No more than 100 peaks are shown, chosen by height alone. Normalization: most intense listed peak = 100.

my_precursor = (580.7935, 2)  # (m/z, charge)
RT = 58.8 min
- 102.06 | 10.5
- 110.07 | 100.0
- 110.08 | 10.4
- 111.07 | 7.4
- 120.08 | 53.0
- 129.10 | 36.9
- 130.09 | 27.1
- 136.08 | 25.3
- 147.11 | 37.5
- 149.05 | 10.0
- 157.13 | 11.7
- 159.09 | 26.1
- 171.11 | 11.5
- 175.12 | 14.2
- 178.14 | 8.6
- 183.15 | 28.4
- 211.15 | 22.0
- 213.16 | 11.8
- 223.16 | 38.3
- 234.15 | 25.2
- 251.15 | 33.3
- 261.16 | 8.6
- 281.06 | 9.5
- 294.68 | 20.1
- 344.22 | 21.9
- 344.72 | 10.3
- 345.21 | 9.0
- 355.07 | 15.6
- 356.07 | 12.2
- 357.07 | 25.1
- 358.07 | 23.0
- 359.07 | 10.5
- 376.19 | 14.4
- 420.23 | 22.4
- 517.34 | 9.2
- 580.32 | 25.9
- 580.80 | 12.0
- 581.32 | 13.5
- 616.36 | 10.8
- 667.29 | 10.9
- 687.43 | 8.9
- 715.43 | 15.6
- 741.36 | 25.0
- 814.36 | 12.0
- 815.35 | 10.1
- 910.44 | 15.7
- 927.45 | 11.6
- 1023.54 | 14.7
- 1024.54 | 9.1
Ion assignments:
147.11 → y1 +K
234.15 → y2 +S
420.23 → y3 +W
910.44 → y7
251.15 → b2 +HL
741.36 → b6
129.10 → y1-H2O
130.09 → y1-NH3
223.16 → a2
261.16 → internal FL
376.19 → internal LDF
110.07 → Imm-H
120.08 → Imm-F
159.09 → Imm-W
111.07 → Imm-H isotope
Top hit: HLDFLDWSK [98%]
Modifications: none
Theoretical neutral mass: 1159.5662 Da
Error: +5.4 ppm
Cleavages seen: 4 of 8
Protein: Intron-encoded DNA endonuclease aI3 (AI3, P03877)
Protein positions: 359-367
Precursor neutral mass: 1159.572 Da

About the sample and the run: Biological source: Saccharomyces cerevisiae. Sample details: material: mitochondria; genotype: wild type; method: Orbitrap Exploris 480, DDA positive mode. Digestion: trypsin. Fragmented by HCD.